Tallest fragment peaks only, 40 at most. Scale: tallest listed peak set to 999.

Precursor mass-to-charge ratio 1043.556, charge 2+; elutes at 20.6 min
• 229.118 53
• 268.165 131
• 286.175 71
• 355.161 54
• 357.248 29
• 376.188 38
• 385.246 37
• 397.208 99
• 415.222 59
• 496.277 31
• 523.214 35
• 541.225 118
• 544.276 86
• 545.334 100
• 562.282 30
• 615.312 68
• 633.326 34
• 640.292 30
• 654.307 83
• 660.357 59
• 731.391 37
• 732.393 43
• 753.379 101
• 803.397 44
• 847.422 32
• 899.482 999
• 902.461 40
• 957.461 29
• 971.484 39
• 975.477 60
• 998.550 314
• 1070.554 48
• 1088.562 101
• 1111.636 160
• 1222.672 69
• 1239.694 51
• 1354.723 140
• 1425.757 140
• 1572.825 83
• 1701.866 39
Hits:
  VSVVEFADQLVPAADADLVK, weak, 50%
  VSVVEFADQLVPAADADIVK, weak, 50%
The sequence fits with Ile and with Leu.
Peak labels under the best match: 229.118 VE internal | 268.165 b(3)-H2O | 286.175 b(3) | 355.161 PAAD internal | 357.248 a(4) | 376.188 VEF internal | 385.246 b(4) | 496.277 b(5)-H2O | 541.225 PAADAD internal | 545.334 y(5) | 660.357 y(6) | 731.391 y(7) | 732.393 b(7) | 847.422 b(8) | 899.482 y(9) | 957.461 b(9)-H2O | 975.477 b(9) | 998.550 y(10) | 1070.554 b(10)-H2O | 1088.562 b(10) | 1111.636 y(11) | 1222.672 y(12)-NH3 | 1239.694 y(12) | 1354.723 y(13) | 1425.757 y(14) | 1572.825 y(15) | 1701.866 y(16)

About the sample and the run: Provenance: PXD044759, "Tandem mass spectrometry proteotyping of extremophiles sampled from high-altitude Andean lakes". Environmental isolates cultivated from high-altitude Andean lakes were identified by tandem mass spectrometry proteotyping and compared with 16S rRNA gene sequencing. This dataset holds the shotgun proteome of isolate SS13, a potential new genus related to Chromatiaceae/Alteromonadaceae, searched against a Rheinheimera pan-proteome and its own genome-derived database. Recorded for this sample: organism: unclassified Chromatiaceae bacterium; strain: isolate SS13; material: cells. Cleavage enzyme: trypsin. Acquired on Q Exactive HF.